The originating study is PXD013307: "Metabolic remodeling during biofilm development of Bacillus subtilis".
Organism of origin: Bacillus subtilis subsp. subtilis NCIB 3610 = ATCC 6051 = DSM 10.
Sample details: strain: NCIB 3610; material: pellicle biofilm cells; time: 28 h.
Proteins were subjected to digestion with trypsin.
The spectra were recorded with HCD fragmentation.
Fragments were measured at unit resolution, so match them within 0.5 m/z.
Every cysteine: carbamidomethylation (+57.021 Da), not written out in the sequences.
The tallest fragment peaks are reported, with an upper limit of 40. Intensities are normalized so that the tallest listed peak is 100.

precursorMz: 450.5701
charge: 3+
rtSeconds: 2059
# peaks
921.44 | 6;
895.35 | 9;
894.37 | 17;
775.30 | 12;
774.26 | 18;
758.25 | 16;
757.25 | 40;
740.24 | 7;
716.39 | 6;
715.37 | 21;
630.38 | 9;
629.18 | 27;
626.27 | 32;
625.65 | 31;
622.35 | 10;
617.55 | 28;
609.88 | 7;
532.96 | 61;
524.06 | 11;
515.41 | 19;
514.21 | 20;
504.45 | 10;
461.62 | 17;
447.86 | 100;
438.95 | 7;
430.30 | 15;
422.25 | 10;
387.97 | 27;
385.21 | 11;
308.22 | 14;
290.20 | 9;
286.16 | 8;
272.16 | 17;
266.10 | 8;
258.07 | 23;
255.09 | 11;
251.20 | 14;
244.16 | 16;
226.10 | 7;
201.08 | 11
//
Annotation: 272.16 y2; 385.21 y3; 514.21 y4; 629.18 y5; 757.25 y6; 894.37 y7; 447.86 y7^2; 504.45 y8^2; 532.96 y9^2; 626.27 y10^2; 286.16 b2; 255.09 y2-NH3; 740.24 y6-NH3; 258.07 a2; 630.38 y5 iso1; 758.25 y6 iso1; 895.35 y7 iso1
Candidate peptides:
* VWGIHQDELPR (prob. 99%)
Bonds covered: 9 of 10
Neutral mass: 1348.688 Da